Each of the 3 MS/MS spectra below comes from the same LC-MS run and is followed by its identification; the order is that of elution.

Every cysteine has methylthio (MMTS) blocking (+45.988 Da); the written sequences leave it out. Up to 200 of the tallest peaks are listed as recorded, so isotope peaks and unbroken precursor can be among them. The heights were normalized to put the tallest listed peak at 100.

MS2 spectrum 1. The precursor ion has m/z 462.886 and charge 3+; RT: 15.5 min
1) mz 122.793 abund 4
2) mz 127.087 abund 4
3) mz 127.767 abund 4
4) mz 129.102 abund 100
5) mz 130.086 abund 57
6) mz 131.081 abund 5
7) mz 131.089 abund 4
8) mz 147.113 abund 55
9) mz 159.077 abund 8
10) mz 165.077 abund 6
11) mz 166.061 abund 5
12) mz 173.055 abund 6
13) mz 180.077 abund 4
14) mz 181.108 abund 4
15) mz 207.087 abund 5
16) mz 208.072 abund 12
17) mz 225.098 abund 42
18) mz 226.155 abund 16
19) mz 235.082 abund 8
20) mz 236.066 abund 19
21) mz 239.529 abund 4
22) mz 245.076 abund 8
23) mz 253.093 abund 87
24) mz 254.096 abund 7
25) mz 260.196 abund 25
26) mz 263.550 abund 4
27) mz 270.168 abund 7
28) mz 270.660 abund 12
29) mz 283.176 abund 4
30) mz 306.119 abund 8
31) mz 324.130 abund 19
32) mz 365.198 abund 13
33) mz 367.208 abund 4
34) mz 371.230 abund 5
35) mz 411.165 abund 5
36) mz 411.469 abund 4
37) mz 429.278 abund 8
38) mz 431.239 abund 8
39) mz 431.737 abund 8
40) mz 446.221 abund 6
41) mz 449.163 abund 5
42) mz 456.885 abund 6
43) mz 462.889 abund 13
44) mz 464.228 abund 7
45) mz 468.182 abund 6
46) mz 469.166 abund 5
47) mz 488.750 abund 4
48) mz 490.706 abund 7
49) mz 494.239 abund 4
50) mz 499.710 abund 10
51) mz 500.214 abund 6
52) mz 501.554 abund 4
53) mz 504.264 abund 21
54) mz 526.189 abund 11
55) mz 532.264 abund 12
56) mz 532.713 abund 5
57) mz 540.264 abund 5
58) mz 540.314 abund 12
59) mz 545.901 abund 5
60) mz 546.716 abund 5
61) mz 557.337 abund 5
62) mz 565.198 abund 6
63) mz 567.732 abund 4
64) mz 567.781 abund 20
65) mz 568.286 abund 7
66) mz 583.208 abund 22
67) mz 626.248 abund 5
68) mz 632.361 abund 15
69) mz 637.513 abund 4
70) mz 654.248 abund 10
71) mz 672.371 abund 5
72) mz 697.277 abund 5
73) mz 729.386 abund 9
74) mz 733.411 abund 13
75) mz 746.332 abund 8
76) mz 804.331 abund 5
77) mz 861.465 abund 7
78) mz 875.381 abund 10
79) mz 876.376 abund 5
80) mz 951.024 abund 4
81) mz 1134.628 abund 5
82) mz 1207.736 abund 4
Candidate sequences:
  DHASDGATKDEIK (prob. 0.99)
Matched intensity: 70% | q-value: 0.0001 | Stretches of unproven order: D1-H2
Fragment matches: y1-H2O at 129.102; y1-NH3 at 130.086; int(AS-CO) at 131.081; y1-NH3 isotope at 131.089; y1 at 147.113; int(AS) at 159.077; int(DG) at 173.055; a2 at 225.098; b2-H2O at 235.082; int(DE) at 245.076; b2 at 253.093; b2 isotope at 254.096; y2 at 260.196; b3-H2O at 306.119; b3 at 324.130; y6²⁺ at 367.208; y3-H2O at 371.230; b4 at 411.165; y8²⁺ at 431.239; y8²⁺ isotope at 431.737; parent-H2O³⁺ at 456.885; parent³⁺ at 462.889; y9²⁺ at 488.750; b10-H2O²⁺ at 490.706; b10²⁺ at 499.710; b10²⁺ isotope at 500.214; y4 at 504.264; b5 at 526.189; y10²⁺ at 532.264; b6-H2O at 565.198; y11²⁺ at 567.781; y11²⁺ isotope at 568.286; b6 at 583.208; a7 at 626.248; y5 at 632.361; b7 at 654.248; y6 at 733.411; y8 at 861.465

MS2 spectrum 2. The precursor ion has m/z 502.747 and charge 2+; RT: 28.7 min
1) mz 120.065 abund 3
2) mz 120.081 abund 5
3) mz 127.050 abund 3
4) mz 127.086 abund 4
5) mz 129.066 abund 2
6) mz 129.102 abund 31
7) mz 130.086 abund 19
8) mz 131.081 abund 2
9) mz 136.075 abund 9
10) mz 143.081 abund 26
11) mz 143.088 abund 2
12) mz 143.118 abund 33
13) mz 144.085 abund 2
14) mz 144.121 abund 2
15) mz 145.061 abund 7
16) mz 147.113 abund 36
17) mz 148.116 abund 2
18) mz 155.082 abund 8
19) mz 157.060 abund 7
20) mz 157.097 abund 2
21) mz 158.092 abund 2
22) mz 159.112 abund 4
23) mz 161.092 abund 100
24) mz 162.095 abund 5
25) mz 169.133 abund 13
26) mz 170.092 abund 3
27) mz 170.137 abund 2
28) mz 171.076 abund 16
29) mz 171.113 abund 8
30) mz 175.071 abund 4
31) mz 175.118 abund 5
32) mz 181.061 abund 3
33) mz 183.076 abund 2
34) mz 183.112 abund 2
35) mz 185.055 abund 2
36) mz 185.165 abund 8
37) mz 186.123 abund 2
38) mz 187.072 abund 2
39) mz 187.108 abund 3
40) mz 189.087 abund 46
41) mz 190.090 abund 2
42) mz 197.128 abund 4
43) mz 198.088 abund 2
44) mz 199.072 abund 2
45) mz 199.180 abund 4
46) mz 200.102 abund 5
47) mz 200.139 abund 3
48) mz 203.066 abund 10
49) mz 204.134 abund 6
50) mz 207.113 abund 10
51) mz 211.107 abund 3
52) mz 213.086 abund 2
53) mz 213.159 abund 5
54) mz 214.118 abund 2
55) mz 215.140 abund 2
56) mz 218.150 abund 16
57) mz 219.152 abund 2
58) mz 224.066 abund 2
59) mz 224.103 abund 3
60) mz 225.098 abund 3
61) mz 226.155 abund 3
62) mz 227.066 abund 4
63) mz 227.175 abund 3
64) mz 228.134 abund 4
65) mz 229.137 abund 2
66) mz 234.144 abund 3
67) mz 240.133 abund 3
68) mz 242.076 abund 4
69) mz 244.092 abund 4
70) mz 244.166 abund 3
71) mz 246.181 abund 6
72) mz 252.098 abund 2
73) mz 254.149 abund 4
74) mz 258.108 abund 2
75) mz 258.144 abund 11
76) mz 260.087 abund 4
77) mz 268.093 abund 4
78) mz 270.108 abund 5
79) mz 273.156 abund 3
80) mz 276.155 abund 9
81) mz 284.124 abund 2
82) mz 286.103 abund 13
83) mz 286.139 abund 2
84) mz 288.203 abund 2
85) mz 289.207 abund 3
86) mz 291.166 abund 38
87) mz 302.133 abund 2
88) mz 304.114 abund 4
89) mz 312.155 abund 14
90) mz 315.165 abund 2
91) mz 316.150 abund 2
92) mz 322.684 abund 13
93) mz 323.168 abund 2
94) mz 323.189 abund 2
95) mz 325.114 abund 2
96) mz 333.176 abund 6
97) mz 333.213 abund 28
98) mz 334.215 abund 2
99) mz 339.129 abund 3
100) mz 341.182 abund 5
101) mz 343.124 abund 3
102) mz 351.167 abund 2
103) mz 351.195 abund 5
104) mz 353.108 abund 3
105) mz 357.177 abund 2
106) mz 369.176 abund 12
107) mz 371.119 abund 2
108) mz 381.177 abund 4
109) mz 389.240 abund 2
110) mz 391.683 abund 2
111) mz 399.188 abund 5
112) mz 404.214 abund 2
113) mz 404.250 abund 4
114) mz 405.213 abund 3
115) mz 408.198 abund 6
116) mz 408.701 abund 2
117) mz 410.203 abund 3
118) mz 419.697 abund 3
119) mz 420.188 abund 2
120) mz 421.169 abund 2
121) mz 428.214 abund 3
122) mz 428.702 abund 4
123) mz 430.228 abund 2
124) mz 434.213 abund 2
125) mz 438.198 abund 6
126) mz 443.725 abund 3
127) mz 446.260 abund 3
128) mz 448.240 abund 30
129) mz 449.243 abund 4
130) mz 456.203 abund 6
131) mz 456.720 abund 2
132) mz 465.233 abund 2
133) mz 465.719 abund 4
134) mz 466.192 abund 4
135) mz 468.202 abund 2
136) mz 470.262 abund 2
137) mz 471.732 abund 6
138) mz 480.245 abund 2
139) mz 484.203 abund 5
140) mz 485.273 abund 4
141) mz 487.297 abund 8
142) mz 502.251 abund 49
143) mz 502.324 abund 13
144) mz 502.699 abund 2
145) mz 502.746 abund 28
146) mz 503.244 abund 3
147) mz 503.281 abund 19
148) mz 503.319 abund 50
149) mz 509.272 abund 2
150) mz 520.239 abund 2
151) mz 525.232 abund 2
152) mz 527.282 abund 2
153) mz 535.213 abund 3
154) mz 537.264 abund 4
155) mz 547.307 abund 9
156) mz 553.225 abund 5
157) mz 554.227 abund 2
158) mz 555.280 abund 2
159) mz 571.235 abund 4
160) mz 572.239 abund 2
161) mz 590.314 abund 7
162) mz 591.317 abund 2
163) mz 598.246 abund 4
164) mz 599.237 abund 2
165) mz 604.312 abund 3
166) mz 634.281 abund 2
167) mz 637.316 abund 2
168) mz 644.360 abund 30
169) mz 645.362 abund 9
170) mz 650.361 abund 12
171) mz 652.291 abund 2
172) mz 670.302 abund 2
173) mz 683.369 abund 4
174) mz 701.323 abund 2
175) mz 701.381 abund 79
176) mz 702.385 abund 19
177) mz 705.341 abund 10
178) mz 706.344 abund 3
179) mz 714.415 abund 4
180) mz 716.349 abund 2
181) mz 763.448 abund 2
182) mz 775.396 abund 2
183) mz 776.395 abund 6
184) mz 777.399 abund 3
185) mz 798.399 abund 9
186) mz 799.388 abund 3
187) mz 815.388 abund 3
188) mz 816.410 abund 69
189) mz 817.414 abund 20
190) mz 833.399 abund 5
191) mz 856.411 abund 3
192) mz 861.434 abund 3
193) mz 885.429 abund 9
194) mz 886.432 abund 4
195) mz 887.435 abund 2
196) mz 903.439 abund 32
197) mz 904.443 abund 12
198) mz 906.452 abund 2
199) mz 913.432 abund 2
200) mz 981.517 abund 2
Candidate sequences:
  TSDGPVDSVK (prob. 0.99)
Matched intensity: 54% | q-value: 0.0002 | Stretches of unproven order: none
Fragment matches: int(GP-CO) at 127.086; y1-H2O at 129.102; y1-NH3 at 130.086; y1 at 147.113; y1 isotope at 148.116; int(GP) at 155.082; int(SV-CO) at 159.112; a2 at 161.092; a2 isotope at 162.095; int(PV-CO) at 169.133; int(PV-CO) isotope at 170.137; b2-H2O at 171.076; int(SD-CO) at 175.071; int(SD-H2O) at 185.055; int(SV) at 187.108; b2 at 189.087; b2 isotope at 190.090; int(PV) at 197.128; int(SD) at 203.066; int(SDG-H2O) at 242.076; y2 at 246.181; int(GPV) at 254.149; int(SDG) at 260.087; int(DGP) at 270.108; int(VDS-H2O) at 284.124; b3-H2O at 286.103; int(VDS) at 302.133; b3 at 304.114; int(PVD) at 312.155; y6²⁺ at 322.684; y6²⁺ isotope at 323.189; y3 at 333.213; y3 isotope at 334.215; b4-H2O at 343.124; y7²⁺ at 351.195; int(DGPV) at 369.176; int(PVDS) at 399.188; y4-H2O at 430.228; y4 at 448.240; y4 isotope at 449.243; parent²⁺ at 502.746; parent²⁺ isotope at 503.244; y5 at 547.307; y6 at 644.360; y6 isotope at 645.362; y7-H2O at 683.369; y7 at 701.381; y7 isotope at 702.385; y8-H2O at 798.399; y8-NH3 at 799.388; y8 at 816.410; y8 isotope at 817.414; y9-H2O at 885.429; y9-H2O isotope at 886.432; y9-H2O 2nd isotope at 887.435; y9 at 903.439; y9 isotope at 904.443

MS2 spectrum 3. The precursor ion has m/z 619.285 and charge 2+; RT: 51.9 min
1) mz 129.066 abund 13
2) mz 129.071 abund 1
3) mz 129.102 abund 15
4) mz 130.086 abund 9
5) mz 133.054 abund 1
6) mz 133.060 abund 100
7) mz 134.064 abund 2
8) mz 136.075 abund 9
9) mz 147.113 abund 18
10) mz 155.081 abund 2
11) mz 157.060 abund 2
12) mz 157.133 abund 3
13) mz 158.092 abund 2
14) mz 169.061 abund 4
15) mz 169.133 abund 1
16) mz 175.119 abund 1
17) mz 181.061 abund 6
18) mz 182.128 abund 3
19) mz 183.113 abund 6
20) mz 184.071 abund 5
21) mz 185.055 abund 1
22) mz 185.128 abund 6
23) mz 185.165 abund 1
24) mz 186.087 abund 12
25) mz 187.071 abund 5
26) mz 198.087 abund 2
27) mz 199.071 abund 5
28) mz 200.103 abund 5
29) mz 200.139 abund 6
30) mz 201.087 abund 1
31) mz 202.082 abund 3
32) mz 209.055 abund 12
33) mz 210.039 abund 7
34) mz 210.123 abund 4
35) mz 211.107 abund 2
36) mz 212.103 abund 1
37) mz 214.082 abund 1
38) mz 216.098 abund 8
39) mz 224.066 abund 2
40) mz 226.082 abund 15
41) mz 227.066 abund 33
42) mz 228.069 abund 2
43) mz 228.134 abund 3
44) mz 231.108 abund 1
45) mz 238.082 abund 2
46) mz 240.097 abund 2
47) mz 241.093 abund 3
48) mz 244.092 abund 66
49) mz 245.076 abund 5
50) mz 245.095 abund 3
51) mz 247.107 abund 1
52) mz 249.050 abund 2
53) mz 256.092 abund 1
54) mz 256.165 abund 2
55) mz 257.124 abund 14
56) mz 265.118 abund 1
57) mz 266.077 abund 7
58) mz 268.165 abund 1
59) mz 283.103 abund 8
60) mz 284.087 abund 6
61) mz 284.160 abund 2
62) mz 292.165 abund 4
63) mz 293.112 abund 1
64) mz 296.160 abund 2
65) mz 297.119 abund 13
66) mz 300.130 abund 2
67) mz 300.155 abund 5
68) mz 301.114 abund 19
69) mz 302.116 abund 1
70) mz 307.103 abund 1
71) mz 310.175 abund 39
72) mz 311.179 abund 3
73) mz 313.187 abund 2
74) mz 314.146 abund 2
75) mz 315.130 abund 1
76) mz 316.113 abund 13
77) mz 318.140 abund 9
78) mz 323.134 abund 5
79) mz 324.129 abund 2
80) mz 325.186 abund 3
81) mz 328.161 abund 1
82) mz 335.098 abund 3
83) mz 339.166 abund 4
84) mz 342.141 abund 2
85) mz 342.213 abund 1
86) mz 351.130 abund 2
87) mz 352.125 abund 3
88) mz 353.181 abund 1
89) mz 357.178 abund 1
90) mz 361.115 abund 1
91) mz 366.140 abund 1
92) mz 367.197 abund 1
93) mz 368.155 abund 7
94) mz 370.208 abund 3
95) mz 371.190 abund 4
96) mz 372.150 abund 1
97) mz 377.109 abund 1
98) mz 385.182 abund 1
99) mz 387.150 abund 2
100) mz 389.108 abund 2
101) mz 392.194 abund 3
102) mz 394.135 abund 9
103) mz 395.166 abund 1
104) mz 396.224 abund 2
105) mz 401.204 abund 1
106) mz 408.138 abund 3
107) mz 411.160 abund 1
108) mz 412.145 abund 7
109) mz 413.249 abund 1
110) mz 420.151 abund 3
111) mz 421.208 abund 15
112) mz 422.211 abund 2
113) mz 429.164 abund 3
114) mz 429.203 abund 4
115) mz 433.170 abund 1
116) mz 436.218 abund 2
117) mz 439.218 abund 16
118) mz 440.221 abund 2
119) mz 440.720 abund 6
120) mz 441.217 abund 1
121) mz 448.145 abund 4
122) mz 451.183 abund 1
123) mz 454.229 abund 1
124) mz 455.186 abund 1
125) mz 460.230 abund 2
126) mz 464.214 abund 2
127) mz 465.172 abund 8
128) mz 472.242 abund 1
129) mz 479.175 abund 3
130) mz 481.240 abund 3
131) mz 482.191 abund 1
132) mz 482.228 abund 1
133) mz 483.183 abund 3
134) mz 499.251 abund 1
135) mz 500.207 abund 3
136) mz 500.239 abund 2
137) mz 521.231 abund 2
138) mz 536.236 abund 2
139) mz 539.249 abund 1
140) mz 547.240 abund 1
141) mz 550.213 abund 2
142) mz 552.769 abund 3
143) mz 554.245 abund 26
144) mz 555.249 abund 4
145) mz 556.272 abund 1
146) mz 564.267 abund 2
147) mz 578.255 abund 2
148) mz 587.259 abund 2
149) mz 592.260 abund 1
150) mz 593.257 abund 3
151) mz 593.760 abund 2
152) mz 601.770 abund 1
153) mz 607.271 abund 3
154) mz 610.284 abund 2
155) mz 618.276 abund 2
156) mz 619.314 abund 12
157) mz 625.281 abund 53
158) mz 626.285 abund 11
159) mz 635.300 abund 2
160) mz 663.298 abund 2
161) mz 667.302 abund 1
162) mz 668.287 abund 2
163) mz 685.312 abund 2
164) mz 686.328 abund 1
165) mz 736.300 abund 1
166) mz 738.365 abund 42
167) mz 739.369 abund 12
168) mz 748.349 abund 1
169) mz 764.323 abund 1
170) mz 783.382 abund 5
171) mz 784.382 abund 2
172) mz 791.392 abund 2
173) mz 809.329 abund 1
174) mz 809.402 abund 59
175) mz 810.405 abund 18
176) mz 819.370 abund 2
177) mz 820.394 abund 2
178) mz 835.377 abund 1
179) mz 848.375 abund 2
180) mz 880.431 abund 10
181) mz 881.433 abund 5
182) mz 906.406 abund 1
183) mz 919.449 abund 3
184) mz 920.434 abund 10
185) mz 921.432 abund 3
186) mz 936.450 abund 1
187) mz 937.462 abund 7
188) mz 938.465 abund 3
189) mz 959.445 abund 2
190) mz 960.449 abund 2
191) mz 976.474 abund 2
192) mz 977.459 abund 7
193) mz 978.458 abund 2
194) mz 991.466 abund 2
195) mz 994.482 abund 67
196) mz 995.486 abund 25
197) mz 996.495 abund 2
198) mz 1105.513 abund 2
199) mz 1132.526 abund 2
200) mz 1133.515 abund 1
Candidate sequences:
  DQGQALADEYK (prob. 0.99)
Matched intensity: 63% | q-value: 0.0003 | Stretches of unproven order: D1-Q2
Fragment matches: y1-H2O at 129.102; y1-NH3 at 130.086; imm Y at 136.075; y1 at 147.113; int(AL-CO) at 157.133; int(QG-CO) at 158.092; int(AL) at 185.128; int(QG) at 186.087; int(AD) at 187.071; int(QA) at 200.103; a2 at 216.098; b2-H2O at 226.082; b2-NH3 at 227.066; b2-NH3 isotope at 228.069; b2 at 244.092; int(DE) at 245.076; b2 isotope at 245.095; int(ALA) at 256.165; int(GQA) at 257.124; int(EY-CO) at 265.118; b3-H2O at 283.103; b3-NH3 at 284.087; y2-H2O at 292.165; int(EY) at 293.112; int(LAD) at 300.155; b3 at 301.114; b3 isotope at 302.116; y2 at 310.175; y2 isotope at 311.179; int(QAL) at 313.187; int(QGQ) at 314.146; int(ADE) at 316.113; int(GQAL) at 370.208; int(ALAD) at 371.190; int(QGQA) at 385.182; int(DEY) at 408.138; b4-H2O at 411.160; b4-NH3 at 412.145; y3-H2O at 421.208; y3-H2O isotope at 422.211; y3 at 439.218; y3 isotope at 440.221; y8-H2O²⁺ at 460.230; int(ADEY) at 479.175; b5-NH3 at 483.183; b5 at 500.207; y4-H2O at 536.236; y10-H2O²⁺ at 552.769; y4 at 554.245; y4 isotope at 555.249; y5-H2O at 607.271; parent-H2O²⁺ at 610.284; y5 at 625.281; y5 isotope at 626.285; b7-NH3 at 667.302; y6 at 738.365; y6 isotope at 739.369; y7-H2O at 791.392; y7 at 809.402; y7 isotope at 810.405; y8-H2O at 919.449; y8-NH3 at 920.434; y8-NH3 isotope at 921.432; y8 at 937.462; y8 isotope at 938.465; y9-H2O at 976.474; y9-NH3 at 977.459; y9-NH3 isotope at 978.458; y9 at 994.482; y9 isotope at 995.486; y9 2nd isotope at 996.495; y10-NH3 at 1105.513

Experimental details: The origin of the sample is Marchantia polymorpha. The protease here was trypsin. Fragmentation by HCD; spectra measured on Orbitrap Exploris 480.